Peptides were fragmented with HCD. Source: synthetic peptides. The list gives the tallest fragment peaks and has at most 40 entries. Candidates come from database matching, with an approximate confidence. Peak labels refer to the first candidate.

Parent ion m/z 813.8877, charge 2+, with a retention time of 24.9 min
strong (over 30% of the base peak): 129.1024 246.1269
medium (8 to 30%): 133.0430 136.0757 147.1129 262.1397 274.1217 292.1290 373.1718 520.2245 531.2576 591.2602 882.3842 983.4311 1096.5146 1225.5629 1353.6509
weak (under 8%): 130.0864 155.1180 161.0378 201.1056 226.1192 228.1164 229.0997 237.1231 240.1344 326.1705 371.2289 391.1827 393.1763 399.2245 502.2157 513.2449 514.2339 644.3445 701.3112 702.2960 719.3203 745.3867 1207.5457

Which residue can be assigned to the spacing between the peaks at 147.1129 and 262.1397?
Measured gap 115.0268 versus residue mass 115.0269: a match to aspartate (D).

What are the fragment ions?
147.1129 is y1 +K; 262.1397 is y2 +D; 391.1827 is y3 +E; 520.2245 is y4 +E; 591.2602 is y5 +A; 719.3203 is y6 +Q; 882.3842 is y7 +Y; 983.4311 is y8 +T; 1096.5146 is y9 +L; 1225.5629 is y10 +E; 1353.6509 is y11 +K; 274.1217 is b2 +C[Carbamidomethyl]I; 531.2576 is b4 +KE; 644.3445 is b5 +L; 745.3867 is b6 +T; 129.1024 is y1-H2O; 130.0864 is y1-NH3; 373.1718 is y3-H2O; 502.2157 is y4-H2O; 701.3112 is y6-H2O; 702.2960 is y6-NH3; 1207.5457 is y10-H2O; 513.2449 is b4-H2O; 514.2339 is b4-NH3; 133.0430 is a1; 246.1269 is a2; 292.1290 is internal YQ; 371.2289 is internal IKE; 393.1763 is internal TYQ; 136.0757 is imm. Y

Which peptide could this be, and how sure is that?
  C[Carbamidomethyl]IKELTYQAEEDK - confident, 99%

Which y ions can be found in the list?
y1, y2, y3, y4, y5, y6, y7, y8, y9, y10 and y11.